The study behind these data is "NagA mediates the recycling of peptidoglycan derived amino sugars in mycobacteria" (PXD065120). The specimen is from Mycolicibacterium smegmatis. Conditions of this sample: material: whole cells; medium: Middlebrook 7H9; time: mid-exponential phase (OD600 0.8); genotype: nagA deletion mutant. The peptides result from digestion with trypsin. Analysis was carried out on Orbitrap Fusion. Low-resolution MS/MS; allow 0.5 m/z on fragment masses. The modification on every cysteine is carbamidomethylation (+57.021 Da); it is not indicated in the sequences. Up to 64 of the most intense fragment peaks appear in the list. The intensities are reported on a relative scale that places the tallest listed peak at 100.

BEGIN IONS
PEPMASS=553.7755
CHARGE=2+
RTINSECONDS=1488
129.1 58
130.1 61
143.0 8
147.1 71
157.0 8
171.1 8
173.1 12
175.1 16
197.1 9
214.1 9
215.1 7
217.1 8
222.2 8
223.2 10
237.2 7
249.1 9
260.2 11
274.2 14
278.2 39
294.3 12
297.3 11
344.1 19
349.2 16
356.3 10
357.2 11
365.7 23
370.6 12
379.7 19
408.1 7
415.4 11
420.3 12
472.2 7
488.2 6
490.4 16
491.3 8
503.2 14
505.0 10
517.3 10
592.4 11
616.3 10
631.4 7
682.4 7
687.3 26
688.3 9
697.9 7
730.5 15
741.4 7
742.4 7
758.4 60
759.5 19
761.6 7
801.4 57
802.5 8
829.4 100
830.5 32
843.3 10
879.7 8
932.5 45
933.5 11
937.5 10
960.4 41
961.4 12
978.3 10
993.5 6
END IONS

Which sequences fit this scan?
1. GRCELAAAMK - confident, 99%

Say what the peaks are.
b8 at 829.4; y1 at 147.1; y1-NH3 at 130.1; b7 at 758.4; y1-H2O at 129.1; b9 at 960.4; y2 at 278.2; b8 isotope at 830.5; b6 at 687.3; b7++ at 379.7; b7 isotope at 759.5; y3 at 349.2; b4 at 503.2; y4 at 420.3; b9 isotope at 961.4; b3-NH3 at 357.2; b8++ at 415.4; y2-H2O at 260.2; b5 at 616.3; b2-NH3 at 197.1; b6 isotope at 688.3; b2 at 214.1; b7-NH3 at 741.4

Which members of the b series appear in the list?
b2, b4, b5, b6, b7, b8 and b9.

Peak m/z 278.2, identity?
The ion observed at m/z 278.2 is y2. It represents the last 2 residues (MK), charge 1+.